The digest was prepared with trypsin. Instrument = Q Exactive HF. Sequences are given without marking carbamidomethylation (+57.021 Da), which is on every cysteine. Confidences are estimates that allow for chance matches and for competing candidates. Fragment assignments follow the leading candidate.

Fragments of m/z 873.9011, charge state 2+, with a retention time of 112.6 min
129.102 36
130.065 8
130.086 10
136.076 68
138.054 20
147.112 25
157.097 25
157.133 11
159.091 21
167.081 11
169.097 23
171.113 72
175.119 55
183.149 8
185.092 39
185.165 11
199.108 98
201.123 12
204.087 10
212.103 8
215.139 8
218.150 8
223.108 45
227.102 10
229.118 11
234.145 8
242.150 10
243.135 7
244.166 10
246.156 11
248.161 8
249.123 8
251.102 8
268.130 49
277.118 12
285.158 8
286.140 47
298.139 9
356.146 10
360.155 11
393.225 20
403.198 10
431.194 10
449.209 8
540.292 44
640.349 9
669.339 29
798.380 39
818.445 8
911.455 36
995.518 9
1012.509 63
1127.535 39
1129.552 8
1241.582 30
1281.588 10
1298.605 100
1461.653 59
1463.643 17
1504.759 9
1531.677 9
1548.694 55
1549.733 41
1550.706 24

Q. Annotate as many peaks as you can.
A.
1298.605 → y11
199.108 → b2
171.113 → a2
136.076 → imm Y
1012.509 → y8
1461.653 → y12
1548.694 → y13
175.119 → y1
268.130 → b3-H2O
286.140 → b3
223.108 → internal SY-CO
540.292 → y4
798.380 → y6
185.092 → internal PS
1127.535 → y9
911.455 → y7
1241.582 → y10
669.339 → y5
157.097 → internal PS-CO
393.225 → y3
277.118 → internal EF
246.156 → y2
167.081 → internal PS-H2O
1281.588 → y11-NH3
431.194 → b4-H2O
1531.677 → y13-NH3
215.139 → internal TL
449.209 → b4
249.123 → internal EF-CO
251.102 → internal SY
243.135 → internal LE

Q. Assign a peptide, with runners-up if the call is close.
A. TPSYGNDTLEEFFAR (0.99)

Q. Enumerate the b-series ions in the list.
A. b2, b3 and b4.

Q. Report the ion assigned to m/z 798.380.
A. Assignment for m/z 798.380: y6, i.e. the last 6 residues (EEFFAR), charge 1+.